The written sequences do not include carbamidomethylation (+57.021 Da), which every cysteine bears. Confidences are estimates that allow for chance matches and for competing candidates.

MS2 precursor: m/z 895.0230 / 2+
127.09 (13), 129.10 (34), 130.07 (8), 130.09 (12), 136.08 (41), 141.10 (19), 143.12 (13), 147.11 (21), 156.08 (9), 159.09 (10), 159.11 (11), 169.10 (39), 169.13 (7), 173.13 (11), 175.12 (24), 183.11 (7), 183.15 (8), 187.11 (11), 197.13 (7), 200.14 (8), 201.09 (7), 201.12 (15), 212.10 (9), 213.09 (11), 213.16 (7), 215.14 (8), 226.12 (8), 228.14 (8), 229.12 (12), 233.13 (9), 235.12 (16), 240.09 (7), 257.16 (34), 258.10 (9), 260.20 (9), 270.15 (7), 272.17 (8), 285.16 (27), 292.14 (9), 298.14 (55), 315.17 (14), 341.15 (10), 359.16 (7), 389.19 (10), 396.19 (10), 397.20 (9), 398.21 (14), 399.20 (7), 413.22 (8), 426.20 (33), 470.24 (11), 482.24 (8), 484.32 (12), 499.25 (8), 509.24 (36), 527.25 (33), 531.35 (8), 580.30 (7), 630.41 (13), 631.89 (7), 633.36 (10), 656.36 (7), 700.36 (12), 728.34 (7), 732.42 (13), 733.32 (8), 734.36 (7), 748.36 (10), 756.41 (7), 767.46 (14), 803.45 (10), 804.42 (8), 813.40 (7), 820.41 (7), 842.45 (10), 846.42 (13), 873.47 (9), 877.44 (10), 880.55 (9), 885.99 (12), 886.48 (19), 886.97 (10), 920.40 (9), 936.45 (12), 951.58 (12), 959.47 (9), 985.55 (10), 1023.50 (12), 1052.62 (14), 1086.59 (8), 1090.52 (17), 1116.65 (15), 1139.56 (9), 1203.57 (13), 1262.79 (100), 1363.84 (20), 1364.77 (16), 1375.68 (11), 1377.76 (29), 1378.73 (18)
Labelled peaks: y1-H2O 129.10, y1-NH3 130.09, a2 141.10, y1 147.11, b2 169.10, y2 260.20, a3 270.15, b3 298.14, int EQT 359.16, a4 398.21, b4 426.20, b5-H2O 509.24, b5 527.25, y5 531.35, b11^2 580.30, y6 630.41, y12^2 631.89, b13-H2O^2 656.36, b14-NH3^2 700.36, b15-H2O^2 756.41, b8-H2O 820.41, y8 880.55, prec-NH3^2 886.48, y12 1262.79, y13 1363.84
ID: PAEQTPLTALHVASLIK
Conf.: 99%
PTMs: none
Theoretical neutral mass: 1788.0145 Da
Precursor mass error: +9.4 ppm
Intensity explained: 38%
Bonds covered: 9 of 16
Stretches of unproven order: P1-A2, P6-A9, L10-H11, A13-L15

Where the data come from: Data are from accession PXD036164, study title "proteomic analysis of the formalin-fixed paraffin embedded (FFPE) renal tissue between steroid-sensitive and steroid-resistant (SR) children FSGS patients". Species of origin: Homo sapiens. FFPE sections deparaffinized (xylene, ethanol series), lysed/reduced/alkylated at 99°C, trypsin digested, C18 desalted; EASY-nLC 1200 C18 75 min gradient on Q Exactive HF-X, DDA, HCD. The sample: material: kidney biopsy, formalin-fixed paraffin-embedded; clinical group: focal segmental glomerulosclerosis (children). Proteolytic enzyme: trypsin. MS/MS fragmentation: HCD.